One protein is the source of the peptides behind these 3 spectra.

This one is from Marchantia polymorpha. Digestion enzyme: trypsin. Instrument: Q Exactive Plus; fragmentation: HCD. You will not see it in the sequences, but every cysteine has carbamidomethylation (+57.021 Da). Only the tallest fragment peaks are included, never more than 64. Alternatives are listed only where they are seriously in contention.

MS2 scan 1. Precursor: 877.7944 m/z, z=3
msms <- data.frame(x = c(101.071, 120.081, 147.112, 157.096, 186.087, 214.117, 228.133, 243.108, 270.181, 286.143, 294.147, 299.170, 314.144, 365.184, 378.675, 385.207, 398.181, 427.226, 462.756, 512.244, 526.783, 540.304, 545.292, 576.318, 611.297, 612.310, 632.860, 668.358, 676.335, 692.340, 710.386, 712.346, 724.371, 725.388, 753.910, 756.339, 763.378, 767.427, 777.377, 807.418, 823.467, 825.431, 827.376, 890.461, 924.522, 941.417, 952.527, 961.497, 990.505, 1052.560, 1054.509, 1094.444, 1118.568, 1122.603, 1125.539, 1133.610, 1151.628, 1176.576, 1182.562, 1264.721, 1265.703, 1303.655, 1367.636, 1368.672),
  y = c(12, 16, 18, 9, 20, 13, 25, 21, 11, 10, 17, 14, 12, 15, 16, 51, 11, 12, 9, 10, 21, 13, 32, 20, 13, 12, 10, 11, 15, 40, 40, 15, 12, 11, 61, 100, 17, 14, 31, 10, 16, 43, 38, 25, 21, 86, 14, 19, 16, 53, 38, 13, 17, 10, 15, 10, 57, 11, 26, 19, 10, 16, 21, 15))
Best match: VGLDPETIVQVIGQGAINAPM(+15.99)FAM(+15.99)K (very likely, 90%)
Peak identities: 147.112 (y1+ +K); 294.147 (y2+ +M(+15.99)); 365.184 (y3+ +A); 756.339 (y6+ +PM(+15.99)F); 378.675 (y6++); 827.376 (y7+ +A); 941.417 (y8+ +N); 1054.509 (y9+ +I); 1125.539 (y10+ +A); 1182.562 (y11+ +G); 1367.636 (y13+ +GQ); 157.096 (b2+ +VG); 270.181 (b3+ +L); 385.207 (b4+ +D); 611.297 (b6+ +PE); 712.346 (b7+ +T); 825.431 (b8+ +I); 1052.560 (b10+ +VQ); 1151.628 (b11+ +V); 1264.721 (b12+ +I); 692.340 (y6-CH4SO+); 763.378 (y7-CH4SO+); 990.505 (y9-CH4SO+); 1118.568 (y11-CH4SO+); 807.418 (b8-H2O+); 1133.610 (b11-H2O+); 186.087 (GQ internal); 228.133 (VQ internal); 243.108 (GQG internal); 299.170 (IGQ internal); 314.144 (GQGA internal); 540.304 (PETIV internal); 668.358 (PETIVQ internal); 101.071 (Imm-Q); 120.081 (Imm-F)

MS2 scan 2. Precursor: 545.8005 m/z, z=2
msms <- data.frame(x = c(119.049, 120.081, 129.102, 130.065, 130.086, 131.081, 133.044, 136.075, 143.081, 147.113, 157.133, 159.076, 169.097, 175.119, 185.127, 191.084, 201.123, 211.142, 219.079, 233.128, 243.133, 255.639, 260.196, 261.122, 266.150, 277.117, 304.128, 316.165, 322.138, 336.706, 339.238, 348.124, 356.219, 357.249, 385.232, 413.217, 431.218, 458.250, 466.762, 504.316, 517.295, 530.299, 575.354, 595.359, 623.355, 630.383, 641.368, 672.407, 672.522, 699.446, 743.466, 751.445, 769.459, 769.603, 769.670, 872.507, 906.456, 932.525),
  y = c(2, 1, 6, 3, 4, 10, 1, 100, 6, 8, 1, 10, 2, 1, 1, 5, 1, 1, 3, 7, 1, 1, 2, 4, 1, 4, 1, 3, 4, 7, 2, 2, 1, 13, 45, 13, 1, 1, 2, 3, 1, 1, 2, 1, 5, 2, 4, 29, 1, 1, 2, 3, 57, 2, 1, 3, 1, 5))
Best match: SAYPPAFPLK (near certain, 99%)
Peak identities: 147.113 (y1+ +K); 260.196 (y2+ +L); 357.249 (y3+ +P); 504.316 (y4+ +F); 575.354 (y5+ +A); 672.407 (y6+ +P); 336.706 (y6++); 769.459 (y7+ +P); 385.232 (y7++); 932.525 (y8+ +Y); 466.762 (y8++); 159.076 (b2+ +SA); 322.138 (b3+ +Y); 129.102 (y1-H2O+); 130.086 (y1-NH3+); 339.238 (y3-H2O+); 458.250 (y8-NH3++); 304.128 (b3-H2O+); 131.081 (a2+); 169.097 (PA internal); 211.142 (PL internal); 233.128 (YP-CO internal); 261.122 (YP internal); 266.150 (PPA internal); 316.165 (PAF internal); 413.217 (PPAF internal); 623.355 (PPAFPL internal); 120.081 (Imm-F); 136.075 (Imm-Y)

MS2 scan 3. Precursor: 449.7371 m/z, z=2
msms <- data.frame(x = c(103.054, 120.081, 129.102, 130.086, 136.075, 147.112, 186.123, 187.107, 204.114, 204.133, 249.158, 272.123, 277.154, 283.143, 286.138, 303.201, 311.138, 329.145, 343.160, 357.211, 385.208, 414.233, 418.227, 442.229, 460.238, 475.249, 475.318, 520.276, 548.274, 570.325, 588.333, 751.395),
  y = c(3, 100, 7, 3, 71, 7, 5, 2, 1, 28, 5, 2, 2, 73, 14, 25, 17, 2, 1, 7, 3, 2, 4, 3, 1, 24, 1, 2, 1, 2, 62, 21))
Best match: FYLGDVGK (near certain, 99%)
Peak identities: 147.112 (y1+ +K); 204.133 (y2+ +G); 303.201 (y3+ +V); 418.227 (y4+ +D); 475.249 (y5+ +G); 588.333 (y6+ +L); 751.395 (y7+ +Y); 311.138 (b2+ +FY); 129.102 (y1-H2O+); 130.086 (y1-NH3+); 186.123 (y2-H2O+); 187.107 (y2-NH3+); 570.325 (y6-H2O+); 283.143 (a2+); 249.158 (YL-CO internal); 272.123 (GDV internal); 277.154 (YL internal); 286.138 (LGD internal); 329.145 (GDVG internal); 385.208 (LGDV internal); 120.081 (Imm-F); 136.075 (Imm-Y)

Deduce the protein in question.
6-phosphogluconate dehydrogenase NADP-binding domain-containing protein (AXG93_2338s1100, A0A176VJ23).

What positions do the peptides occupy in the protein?
FYLGDVGK (243-250), VGLDPETIVQVIGQGAINAPMFAMK (279-303), SAYPPAFPLK (310-319).

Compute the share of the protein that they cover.
They cover 43 of 370 residues (12%).